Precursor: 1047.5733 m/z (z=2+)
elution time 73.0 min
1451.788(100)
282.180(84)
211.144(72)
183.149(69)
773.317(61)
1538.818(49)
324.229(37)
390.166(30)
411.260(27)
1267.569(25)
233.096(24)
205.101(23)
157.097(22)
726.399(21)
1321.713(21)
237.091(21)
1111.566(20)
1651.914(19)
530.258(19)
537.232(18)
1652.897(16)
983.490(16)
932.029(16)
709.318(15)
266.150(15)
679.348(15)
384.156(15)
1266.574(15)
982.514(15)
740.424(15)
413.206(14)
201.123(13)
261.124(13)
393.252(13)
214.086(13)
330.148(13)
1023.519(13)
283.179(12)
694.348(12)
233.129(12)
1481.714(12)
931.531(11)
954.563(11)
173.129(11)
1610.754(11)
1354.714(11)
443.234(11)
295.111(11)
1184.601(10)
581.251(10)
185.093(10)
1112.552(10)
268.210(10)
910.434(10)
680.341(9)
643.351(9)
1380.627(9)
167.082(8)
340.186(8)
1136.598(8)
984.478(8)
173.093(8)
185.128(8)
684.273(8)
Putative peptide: TMPILSPGNTQTLTELELK(+8) (0.85)
Theoretical neutral mass: 2093.1170 Da; Error: +7.2 ppm; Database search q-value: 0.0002; Neutral mass: 2093.132 Da; Stretches of unproven order: T1-M2, P7-Q11, T12-L13, T14-E17, L18-K19
Labelled peaks: {"268.210": "y2", "740.424": "y6", "954.563": "y8", "1451.788": "y13", "726.399": "y13++", "1538.818": "y14", "1651.914": "y15", "931.531": "y17++", "233.096": "b2", "330.148": "b3", "443.234": "b4", "643.351": "b6", "1354.714": "b13", "205.101": "a2", "324.229": "internal-PIL", "411.260": "internal-PILS", "932.029": "y17++ isotope"}

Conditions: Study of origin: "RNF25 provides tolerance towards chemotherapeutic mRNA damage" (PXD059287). This sample is of Homo sapiens origin. The sample was digested using trypsin. Mass spectrometer Q Exactive Plus, fragmentation HCD.